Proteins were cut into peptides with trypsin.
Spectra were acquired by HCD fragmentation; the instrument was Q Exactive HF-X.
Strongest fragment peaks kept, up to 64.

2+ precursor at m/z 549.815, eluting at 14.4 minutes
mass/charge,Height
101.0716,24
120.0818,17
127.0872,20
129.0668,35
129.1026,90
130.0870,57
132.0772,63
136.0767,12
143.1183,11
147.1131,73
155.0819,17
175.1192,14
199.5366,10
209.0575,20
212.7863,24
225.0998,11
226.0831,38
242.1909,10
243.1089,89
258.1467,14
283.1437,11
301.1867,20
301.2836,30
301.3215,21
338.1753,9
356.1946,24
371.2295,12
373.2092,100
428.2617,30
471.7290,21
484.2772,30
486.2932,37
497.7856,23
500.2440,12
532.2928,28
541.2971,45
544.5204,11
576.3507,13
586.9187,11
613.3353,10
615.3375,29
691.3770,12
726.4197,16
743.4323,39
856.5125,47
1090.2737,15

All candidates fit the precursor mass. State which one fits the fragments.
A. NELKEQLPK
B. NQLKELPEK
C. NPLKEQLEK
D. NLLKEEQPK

Option B: NQLKELPEK. Compare the matched b and y ions: 2 for A, 10 for B, 1 for C and 1 for D.

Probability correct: 99%
Ions assigned: 101.0716 (imm(Q)) | 129.1026 (y1-H2O) | 130.0870 (y1-NH3) | 147.1131 (y1) | 225.0998 (b2-H2O) | 226.0831 (b2-NH3) | 243.1089 (b2) | 258.1467 (y2-H2O) | 356.1946 (b3) | 371.2295 (internal LKE) | 373.2092 (y3) | 484.2772 (y8-NH3^2) | 486.2932 (y4) | 541.2971 (p-NH3^2) | 613.3353 (b5) | 615.3375 (y5) | 726.4197 (b6) | 743.4323 (y6) | 856.5125 (y7)